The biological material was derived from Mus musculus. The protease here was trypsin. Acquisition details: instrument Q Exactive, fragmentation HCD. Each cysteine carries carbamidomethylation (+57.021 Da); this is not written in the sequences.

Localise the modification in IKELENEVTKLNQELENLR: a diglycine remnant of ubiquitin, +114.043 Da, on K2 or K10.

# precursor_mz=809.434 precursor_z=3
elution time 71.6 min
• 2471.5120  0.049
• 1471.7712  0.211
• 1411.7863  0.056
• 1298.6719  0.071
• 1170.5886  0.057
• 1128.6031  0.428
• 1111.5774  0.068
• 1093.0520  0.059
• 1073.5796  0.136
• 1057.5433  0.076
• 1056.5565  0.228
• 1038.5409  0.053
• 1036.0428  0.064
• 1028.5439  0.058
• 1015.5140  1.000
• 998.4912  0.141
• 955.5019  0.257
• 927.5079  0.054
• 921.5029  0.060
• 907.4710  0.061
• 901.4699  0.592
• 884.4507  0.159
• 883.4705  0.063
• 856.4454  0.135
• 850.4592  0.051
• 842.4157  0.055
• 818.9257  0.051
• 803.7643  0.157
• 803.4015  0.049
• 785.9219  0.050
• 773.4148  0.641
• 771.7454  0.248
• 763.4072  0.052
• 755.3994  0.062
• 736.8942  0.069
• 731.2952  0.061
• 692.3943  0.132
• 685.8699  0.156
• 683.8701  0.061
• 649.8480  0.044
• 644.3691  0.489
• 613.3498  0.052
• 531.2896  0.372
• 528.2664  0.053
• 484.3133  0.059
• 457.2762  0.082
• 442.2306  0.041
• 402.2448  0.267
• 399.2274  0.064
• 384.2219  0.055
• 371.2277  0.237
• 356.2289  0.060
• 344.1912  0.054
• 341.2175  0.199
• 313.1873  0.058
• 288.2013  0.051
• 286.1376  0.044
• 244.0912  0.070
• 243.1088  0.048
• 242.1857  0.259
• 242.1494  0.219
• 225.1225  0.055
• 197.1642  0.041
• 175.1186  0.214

The modification sits at K10, so the peptide is IKELENEVTK[GG]LNQELENLR. On the basis of b2 at 242.1857, b3 at 371.2277 and b8 at 955.5019, the site that fits is K10, not K2.

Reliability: 99%
Identified fragments:
175.1186 → y1
288.2013 → y2
402.2448 → y3
531.2896 → y4
644.3691 → y5
773.4148 → y6
901.4699 → y7
1015.5140 → y8
1128.6031 → y9
685.8699 → y10 2+
1471.7712 → y11
785.9219 → y12 2+
850.4592 → y13 2+
907.4710 → y14 2+
1028.5439 → y16 2+
1093.0520 → y17 2+
242.1857 → b2
371.2277 → b3
484.3133 → b4
613.3498 → b5
856.4454 → b7
955.5019 → b8
1056.5565 → b9
1298.6719 → b10
649.8480 → b10 2+
1411.7863 → b11
763.4072 → b12 2+
755.3994 → y6-H2O
883.4705 → y7-H2O
884.4507 → y7-NH3
442.2306 → y7-H2O 2+
998.4912 → y8-NH3
1111.5774 → y9-NH3
1038.5409 → b9-H2O
818.9257 → b13-NH3 2+
927.5079 → a8
803.7643 → precursor-NH3 3+
243.1088 → internal NQ
244.0912 → internal EN
344.1912 → internal TK[GG]
356.2289 → internal K[GG]L
457.2762 → internal TK[GG]L